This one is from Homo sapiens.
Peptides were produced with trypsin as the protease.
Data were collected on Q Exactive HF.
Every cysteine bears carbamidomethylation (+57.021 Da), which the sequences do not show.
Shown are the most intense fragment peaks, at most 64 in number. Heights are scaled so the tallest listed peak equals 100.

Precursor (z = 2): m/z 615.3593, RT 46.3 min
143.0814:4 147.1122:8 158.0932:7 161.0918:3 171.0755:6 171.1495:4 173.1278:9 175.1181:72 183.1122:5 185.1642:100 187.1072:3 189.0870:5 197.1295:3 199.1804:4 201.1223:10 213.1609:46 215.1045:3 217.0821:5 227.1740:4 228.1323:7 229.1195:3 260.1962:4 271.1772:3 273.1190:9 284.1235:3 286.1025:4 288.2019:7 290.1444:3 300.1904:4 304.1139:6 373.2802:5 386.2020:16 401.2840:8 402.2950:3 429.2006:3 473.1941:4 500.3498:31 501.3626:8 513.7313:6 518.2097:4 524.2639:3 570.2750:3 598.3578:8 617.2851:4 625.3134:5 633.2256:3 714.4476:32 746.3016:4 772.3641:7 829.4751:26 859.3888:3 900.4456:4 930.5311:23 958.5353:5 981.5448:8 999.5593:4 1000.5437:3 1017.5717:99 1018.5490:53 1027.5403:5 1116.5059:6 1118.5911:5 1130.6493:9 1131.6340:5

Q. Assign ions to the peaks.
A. 175.1181 -> y1, 288.2019 -> y2, 401.2840 -> y3, 500.3498 -> y4, 714.4476 -> y6, 829.4751 -> y7, 930.5311 -> y8, 1017.5717 -> y9, 1130.6493 -> y10, 213.1609 -> b2, 300.1904 -> b3, 158.0932 -> y1-NH3, 271.1772 -> y2-NH3, 598.3578 -> y5-NH3, 999.5593 -> y9-H2O, 1000.5437 -> y9-NH3, 185.1642 -> a2, 161.0918 -> int ST-CO, 171.0755 -> int ST-H2O, 173.1278 -> int LS-CO, 183.1122 -> int LS-H2O, 189.0870 -> int ST, 199.1804 -> int IL-CO, 201.1223 -> int LS, 217.0821 -> int TD, 227.1740 -> int IL, 286.1025 -> int STD-H2O, 304.1139 -> int STD

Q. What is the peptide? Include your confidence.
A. VLSTDVDVILR
Match confidence: almost certain, 99%
Probable second peptide in the scan: ICDDELILIK (2+, m/z 616.33): 147.1122 -> y1, 260.1962 -> y2, 373.2802 -> y3, 746.3016 -> b6, 859.3888 -> b7, 958.5353 -> y8